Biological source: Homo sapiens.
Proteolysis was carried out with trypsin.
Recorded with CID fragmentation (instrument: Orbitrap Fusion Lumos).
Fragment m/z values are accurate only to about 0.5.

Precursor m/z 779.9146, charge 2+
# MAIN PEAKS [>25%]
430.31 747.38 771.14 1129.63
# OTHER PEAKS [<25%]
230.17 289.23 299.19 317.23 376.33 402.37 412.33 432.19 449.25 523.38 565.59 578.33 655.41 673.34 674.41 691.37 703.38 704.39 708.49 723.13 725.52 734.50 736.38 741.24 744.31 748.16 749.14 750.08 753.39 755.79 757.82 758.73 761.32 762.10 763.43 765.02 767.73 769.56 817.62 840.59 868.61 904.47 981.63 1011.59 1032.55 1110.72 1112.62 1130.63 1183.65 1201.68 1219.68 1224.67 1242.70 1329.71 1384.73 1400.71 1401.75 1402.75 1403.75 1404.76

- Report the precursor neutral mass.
  Using (m/z − 1.00728) × 2, the mass is 1557.815 Da.

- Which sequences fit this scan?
  (+229.16)-SLPQNVLENC(+57.02)R
Conf.: 0.99
Also possible: none

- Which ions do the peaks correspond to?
  449.25 y3 | 578.33 y4 | 691.37 y5 | 904.47 y7 | 1032.55 y8 | 1129.63 y9 | 1242.70 y10 | 317.23 b1 | 430.31 b2 | 655.41 b4 | 769.56 b5 | 868.61 b6 | 981.63 b7 | 1110.72 b8 | 1384.73 b10 | 432.19 y3-NH3 | 673.34 y5-H2O | 674.41 y5-NH3 | 1112.62 y9-NH3 | 412.33 b2-H2O | 289.23 a1 | 402.37 a2 | 840.59 a6 | 771.14 precursor-H2O++ | 1130.63 y9 M+1

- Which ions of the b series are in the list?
  b1, b2, b4, b5, b6, b7, b8 and b10.